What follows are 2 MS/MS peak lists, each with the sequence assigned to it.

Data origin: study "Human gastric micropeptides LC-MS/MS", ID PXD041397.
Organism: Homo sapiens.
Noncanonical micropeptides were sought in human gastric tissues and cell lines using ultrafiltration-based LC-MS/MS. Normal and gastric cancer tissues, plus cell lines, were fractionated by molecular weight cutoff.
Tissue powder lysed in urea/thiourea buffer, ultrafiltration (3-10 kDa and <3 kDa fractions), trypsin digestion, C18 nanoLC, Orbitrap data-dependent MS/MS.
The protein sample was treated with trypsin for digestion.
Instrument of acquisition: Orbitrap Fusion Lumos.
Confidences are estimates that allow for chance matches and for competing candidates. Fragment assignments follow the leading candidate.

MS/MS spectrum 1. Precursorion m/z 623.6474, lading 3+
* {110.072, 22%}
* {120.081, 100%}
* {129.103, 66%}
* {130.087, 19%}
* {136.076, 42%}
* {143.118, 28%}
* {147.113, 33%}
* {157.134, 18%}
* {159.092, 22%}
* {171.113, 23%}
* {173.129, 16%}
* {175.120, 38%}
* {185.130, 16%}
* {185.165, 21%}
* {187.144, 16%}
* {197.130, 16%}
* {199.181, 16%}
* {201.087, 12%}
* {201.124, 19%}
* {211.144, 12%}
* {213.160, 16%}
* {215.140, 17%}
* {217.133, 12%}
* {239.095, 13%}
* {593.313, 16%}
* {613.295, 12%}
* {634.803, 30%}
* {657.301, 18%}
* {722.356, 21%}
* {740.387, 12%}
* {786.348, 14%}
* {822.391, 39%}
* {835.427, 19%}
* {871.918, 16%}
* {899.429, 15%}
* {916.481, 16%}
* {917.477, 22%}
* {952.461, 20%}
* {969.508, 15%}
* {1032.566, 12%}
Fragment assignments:
y1 +R	175.120
y5	657.301
y6 +E	786.348
y7 +I	899.429
b2 +AV	171.113
b6	613.295
a2	143.118
immonium F	120.081
immonium Y	136.076
Best candidate: AVAENQPFLIEAM(+15.99)TYR [high]
Elemental formula: C83H129N21O26S | Monoisotopic mass: 1867.9138 Da | Error: +3.5 ppm | Intensity explained: 32% | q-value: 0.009 | Species: Homo sapiens | Measured neutral mass: 1867.920 Da

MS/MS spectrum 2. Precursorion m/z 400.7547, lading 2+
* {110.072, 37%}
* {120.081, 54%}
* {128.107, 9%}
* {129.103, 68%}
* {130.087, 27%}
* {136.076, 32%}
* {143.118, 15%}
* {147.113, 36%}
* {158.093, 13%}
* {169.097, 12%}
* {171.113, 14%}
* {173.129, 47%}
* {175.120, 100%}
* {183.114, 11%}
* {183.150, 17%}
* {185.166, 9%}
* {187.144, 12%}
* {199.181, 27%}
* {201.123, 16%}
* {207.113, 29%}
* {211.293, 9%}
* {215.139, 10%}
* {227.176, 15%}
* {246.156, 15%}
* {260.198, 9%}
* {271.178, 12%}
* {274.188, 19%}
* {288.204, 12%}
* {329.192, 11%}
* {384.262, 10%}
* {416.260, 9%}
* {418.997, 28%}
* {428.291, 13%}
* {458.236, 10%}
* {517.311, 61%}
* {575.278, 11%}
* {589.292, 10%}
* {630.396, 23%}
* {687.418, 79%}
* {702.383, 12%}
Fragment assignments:
y1 +R	175.120
y2 +L	288.204
y3 +Q	416.260
y4 +T	517.311
y5 +I	630.396
y6 +G	687.418
b2 +LG	171.113
y1-NH3	158.093
y2-NH3	271.178
a2	143.118
Best candidate: LGITQLR [high]
Elemental formula: C35H65N11O10 | Monoisotopic mass: 799.4916 Da | Error: +4.1 ppm | Intensity explained: 35% | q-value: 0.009 | Species: Homo sapiens | Measured neutral mass: 799.495 Da